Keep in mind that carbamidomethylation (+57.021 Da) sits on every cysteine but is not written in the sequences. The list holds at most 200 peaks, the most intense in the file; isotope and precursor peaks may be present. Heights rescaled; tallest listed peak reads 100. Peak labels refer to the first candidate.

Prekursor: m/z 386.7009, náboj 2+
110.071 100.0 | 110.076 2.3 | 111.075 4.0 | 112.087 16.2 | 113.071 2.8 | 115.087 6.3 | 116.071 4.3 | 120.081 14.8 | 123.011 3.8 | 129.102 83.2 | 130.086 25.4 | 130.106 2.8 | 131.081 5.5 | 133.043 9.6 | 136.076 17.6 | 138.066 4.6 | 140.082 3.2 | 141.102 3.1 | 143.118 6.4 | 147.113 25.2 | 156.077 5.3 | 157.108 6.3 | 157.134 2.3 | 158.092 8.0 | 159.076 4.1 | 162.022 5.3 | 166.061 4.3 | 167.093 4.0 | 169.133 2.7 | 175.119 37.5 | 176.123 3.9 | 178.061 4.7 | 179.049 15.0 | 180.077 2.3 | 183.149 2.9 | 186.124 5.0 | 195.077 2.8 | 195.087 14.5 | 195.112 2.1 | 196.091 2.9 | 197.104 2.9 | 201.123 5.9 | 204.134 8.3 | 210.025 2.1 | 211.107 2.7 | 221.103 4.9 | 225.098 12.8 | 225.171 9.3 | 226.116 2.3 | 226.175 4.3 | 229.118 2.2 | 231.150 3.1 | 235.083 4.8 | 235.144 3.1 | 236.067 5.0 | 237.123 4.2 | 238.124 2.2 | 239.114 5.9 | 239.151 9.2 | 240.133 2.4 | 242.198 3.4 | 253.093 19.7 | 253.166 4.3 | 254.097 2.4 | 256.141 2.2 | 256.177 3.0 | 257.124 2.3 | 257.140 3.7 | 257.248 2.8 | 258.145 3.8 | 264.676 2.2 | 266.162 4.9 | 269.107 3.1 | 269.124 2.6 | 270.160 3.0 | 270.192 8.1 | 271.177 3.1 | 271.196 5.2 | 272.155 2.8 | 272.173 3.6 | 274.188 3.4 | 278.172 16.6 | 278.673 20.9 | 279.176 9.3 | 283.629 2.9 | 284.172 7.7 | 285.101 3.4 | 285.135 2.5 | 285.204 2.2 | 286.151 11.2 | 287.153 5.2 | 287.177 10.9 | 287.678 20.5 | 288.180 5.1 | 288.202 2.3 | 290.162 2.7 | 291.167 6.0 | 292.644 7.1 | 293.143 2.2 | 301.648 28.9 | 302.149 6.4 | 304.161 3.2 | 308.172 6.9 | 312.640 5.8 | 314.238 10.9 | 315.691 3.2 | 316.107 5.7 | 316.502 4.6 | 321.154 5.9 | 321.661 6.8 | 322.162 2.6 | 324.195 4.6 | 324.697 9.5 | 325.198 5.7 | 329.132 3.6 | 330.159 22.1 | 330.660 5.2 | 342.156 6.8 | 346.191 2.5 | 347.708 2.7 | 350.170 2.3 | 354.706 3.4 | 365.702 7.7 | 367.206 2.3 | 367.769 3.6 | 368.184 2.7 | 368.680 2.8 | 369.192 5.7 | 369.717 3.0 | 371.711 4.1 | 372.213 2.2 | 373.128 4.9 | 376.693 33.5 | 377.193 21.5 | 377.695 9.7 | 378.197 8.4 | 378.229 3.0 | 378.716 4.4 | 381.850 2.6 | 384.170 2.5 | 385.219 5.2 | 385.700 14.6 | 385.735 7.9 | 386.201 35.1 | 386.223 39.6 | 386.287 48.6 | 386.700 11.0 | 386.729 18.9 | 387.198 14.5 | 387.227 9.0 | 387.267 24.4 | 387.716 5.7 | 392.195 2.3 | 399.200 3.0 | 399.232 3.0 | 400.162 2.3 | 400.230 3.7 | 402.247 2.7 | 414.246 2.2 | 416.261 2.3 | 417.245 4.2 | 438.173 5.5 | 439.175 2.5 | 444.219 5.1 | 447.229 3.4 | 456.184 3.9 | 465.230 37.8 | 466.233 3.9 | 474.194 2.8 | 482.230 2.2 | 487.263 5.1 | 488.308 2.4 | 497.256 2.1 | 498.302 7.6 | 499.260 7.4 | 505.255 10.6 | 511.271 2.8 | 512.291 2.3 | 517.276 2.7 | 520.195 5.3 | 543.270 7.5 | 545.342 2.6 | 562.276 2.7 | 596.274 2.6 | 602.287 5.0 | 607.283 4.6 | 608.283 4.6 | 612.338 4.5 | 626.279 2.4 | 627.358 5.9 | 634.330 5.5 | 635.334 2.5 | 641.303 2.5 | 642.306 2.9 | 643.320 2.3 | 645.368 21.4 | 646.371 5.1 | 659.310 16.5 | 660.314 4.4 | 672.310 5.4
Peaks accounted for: Imm-H at 110.071; y_1-H2O at 129.102; y_5 at 465.230; y_6(2+) at 301.648; y_1-NH3 at 130.086; y_1 at 147.113; y_7(2+) at 330.159; y_7 at 659.310; prec(2+) at 386.700; y_2 at 204.134; y_6-H2O(2+) at 292.644; b_3 at 308.172; a_2 at 143.118; y_6(2+) iso1 at 302.149; y_3 at 291.167; y_7-H2O(2+) at 321.154; y_7(2+) iso1 at 330.660; y_6 at 602.287; y_2-H2O at 186.124; b_7-H2O at 608.283; y_7 iso1 at 660.314; Imm-H iso1 at 111.075; y_5 iso1 at 466.233; y_1-H2O iso1 at 130.106; b_3-H2O at 290.162; b_6(2+) at 285.135; y_7-H2O at 641.303; y_6-H2O(2+) iso1 at 293.143
Call: LGHSSSGK [99%]
Elemental formula: C31H53N11O12
Precursor error: -0.3 ppm
Observed mass: 771.387 Da
Peptide ends: one end was not made by the enzyme
Order taken from the database: none

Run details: Enzymatic digestion was performed using trypsin. Instrument: Orbitrap Exploris 480 (fragmentation by HCD).